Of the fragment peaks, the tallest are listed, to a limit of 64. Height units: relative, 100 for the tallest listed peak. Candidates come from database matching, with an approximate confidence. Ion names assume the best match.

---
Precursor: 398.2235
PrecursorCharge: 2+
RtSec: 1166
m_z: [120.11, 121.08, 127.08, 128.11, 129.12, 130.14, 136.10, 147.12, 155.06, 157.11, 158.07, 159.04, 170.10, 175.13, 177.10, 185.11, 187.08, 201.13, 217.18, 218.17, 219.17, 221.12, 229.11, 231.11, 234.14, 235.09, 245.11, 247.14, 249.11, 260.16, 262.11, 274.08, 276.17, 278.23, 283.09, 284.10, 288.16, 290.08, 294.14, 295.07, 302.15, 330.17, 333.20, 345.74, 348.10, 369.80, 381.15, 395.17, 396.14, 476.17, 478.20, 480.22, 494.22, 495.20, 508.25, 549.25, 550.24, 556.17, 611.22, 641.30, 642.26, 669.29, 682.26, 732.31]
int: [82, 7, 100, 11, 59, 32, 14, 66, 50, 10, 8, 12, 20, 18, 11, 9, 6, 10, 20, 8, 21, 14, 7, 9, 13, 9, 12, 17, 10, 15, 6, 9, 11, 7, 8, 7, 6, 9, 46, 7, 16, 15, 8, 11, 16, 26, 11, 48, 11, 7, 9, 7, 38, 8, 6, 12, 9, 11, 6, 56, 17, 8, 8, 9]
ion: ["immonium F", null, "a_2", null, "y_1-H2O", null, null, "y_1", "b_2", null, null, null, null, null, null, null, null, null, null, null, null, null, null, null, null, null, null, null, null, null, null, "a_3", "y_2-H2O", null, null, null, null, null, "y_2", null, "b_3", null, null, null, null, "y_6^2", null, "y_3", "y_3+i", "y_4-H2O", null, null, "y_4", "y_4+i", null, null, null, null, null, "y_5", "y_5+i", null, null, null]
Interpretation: GPFVTFK 99%
Mass error: -0.3 ppm; Bond coverage: 6 of 6; Source protein: WD repeat-containing protein 82 (Wdr82, Q9VLN1); Protein's organism: Drosophila melanogaster; Residues the ladder does not order: none

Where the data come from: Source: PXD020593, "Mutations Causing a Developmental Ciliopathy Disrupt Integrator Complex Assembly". The study covers Drosophila melanogaster and Homo sapiens. Cleaved with trypsin. Instrument | Orbitrap Fusion. Fragment tolerance: 0.5 m/z.